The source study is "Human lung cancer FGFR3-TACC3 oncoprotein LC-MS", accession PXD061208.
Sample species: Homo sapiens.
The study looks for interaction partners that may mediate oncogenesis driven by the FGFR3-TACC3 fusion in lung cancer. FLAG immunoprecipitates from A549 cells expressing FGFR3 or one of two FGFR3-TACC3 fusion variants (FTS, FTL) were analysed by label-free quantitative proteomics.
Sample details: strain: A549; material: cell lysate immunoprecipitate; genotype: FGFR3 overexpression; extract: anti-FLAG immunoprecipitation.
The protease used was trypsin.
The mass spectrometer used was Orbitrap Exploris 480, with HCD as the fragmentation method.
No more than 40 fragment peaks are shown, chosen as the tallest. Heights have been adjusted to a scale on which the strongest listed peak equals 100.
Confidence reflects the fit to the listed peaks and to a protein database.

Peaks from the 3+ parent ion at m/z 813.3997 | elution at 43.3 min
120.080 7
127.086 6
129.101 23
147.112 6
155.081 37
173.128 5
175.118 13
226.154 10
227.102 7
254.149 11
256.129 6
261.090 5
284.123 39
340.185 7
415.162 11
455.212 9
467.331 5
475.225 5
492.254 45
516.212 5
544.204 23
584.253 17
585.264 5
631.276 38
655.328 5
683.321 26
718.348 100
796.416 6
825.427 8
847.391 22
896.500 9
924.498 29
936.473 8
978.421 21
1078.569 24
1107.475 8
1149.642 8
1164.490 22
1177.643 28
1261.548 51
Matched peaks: y1 +R (175.118); y4 +PGY (492.254); y6 +PE (718.348); y7 +E (847.391); y8 +M (978.421); y9 +E (1107.475); y10 +G (1164.490); y11 +P (1261.548); y11++ (631.276); b7 (825.427); b8 +V (924.498); b10 +PG (1078.569); b11 +V (1177.643); y4-NH3 (475.225); b6-NH3++ (340.185); a8 (896.500); a11 (1149.642); internal PG-CO (127.086); internal PG (155.081); internal EP (227.102); internal VPG (254.149); internal EM (261.090); internal PGE (284.123); internal PGEM (415.162); internal PLED (455.212); internal PGEME (544.204); internal PLEDE (584.253); internal PLEDEV (683.321)
Plausible peptides: {"KIPLEDEVPGVPGEMEPEPGYR": "99%"}
Formula: C108H168N26O36S | Precursor mass error: -2.6 ppm | Intensity explained: 87% | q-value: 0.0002 | Source protein: Chromodomain-helicase-DNA-binding protein 3 (CHD3, Q12873) | Residues: 1614-1635 | Organism: Homo sapiens | Residues the ladder does not order: K1-E7, P9-G10, P17-E18, P19-Y21